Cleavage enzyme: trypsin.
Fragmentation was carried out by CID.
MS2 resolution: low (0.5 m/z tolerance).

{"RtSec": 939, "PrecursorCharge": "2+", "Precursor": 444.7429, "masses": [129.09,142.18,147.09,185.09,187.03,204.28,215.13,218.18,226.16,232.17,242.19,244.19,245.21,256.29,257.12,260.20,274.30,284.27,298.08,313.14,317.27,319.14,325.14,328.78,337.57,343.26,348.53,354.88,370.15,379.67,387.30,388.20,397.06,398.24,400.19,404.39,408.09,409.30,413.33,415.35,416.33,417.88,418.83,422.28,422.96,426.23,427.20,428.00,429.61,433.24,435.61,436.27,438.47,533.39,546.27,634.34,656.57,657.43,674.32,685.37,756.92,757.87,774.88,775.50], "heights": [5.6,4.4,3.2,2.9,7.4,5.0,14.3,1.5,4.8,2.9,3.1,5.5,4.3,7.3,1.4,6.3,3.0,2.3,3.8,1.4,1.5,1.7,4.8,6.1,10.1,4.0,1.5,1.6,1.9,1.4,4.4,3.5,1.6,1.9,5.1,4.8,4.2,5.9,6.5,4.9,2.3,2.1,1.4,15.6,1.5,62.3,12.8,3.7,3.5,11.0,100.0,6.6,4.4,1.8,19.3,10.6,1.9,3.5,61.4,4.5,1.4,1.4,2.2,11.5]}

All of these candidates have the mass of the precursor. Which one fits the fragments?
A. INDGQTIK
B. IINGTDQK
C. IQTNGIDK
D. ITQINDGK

D, namely ITQINDGK. Matching b and y ions: 8 for A, 5 for B, 6 for C and 12 for D.

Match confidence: very high
Peak annotations: 129.09 is y1-H2O, 147.09 is y1, 204.28 is y2, 215.13 is b2, 319.14 is y3, 325.14 is b3-H2O, 337.57 is y6++, 343.26 is b3, 433.24 is y4, 435.61 is prec-H2O++, 546.27 is y5, 674.32 is y6, 685.37 is b6, 775.50 is y7